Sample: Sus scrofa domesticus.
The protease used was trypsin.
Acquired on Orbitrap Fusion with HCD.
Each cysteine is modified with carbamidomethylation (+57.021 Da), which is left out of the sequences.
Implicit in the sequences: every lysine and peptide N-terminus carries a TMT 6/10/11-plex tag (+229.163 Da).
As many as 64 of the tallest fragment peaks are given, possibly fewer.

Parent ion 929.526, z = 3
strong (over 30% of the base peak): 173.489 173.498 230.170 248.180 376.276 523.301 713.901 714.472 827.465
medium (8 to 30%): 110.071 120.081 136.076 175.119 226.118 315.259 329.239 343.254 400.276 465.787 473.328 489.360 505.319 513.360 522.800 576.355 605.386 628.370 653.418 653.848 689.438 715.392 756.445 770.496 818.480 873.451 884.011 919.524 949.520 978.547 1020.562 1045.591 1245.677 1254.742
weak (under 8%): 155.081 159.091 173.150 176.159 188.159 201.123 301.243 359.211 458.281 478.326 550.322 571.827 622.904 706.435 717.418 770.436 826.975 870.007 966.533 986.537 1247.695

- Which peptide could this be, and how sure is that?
  1. LN(deam)KDDPIGNINLAMEIAEK 0.99

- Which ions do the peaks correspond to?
  tag ion at 230.170; a1 at 315.259; b1 at 343.254; y1 at 376.276; b2 at 458.281; b4²⁺ at 465.787; y2 at 505.319; b5²⁺ at 523.301; b6²⁺ at 571.827; y3 at 576.355; b7²⁺ at 628.370; y4 at 689.438; b9²⁺ at 713.901; b10²⁺ at 770.436; y5 at 818.480; b11²⁺ at 827.465; b12²⁺ at 884.011; b13²⁺ at 919.524; y6 at 949.520; y7 at 1020.562; b5 at 1045.591; y9 at 1247.695

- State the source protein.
  Actinin alpha 2 (ACTN2, A0A8D1QD64), residues 203 to 221.

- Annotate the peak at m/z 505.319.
  m/z 505.319 is y2: the last 2 residues (EK), charge 1+.